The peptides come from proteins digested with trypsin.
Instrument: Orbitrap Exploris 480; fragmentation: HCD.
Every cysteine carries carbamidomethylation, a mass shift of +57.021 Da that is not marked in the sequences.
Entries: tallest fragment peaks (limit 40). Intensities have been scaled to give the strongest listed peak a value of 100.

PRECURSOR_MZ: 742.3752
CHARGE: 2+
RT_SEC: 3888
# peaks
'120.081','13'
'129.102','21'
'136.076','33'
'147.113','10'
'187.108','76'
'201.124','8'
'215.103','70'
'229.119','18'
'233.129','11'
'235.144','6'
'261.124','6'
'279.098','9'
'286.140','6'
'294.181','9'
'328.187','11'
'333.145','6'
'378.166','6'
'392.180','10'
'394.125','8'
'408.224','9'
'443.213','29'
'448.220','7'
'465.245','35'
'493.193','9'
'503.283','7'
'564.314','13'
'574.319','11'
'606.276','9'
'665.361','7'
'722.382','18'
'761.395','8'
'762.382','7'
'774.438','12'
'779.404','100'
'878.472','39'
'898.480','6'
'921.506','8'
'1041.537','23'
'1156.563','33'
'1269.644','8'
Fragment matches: 120.081 = imm(F); 129.102 = y1-H2O; 136.076 = imm(Y); 147.113 = y1; 187.108 = a2; 201.124 = int. TV; 215.103 = b2; 229.119 = int. ID; 279.098 = int. DY; 294.181 = y2; 328.187 = b3; 378.166 = int. DYV; 392.180 = int. IDY; 408.224 = y3; 443.213 = b4; 448.220 = y4-NH3; 465.245 = y4; 564.314 = y5; 606.276 = b5; 665.361 = y6; 722.382 = y7; 761.395 = y8-H2O; 762.382 = y8-NH3; 779.404 = y8; 878.472 = y9; 1041.537 = y10; 1156.563 = y11; 1269.644 = y12
Match: DVIDYVGGTVGNFK
Match probability: 99%
Next best: none
Mods: none; Theoretical neutral mass: 1482.7355 Da; Intensity explained: 87%; Cleavages seen: 12 of 13; Residues whose order the peaks leave open: D1-V2
Probable co-eluting peptide: GKPVLSASVNSPYFSIAGDIAK, 3+, precursor 741.07. Ions: 503.283 = y5; 574.319 = y6; 774.438 = y8; 921.506 = y9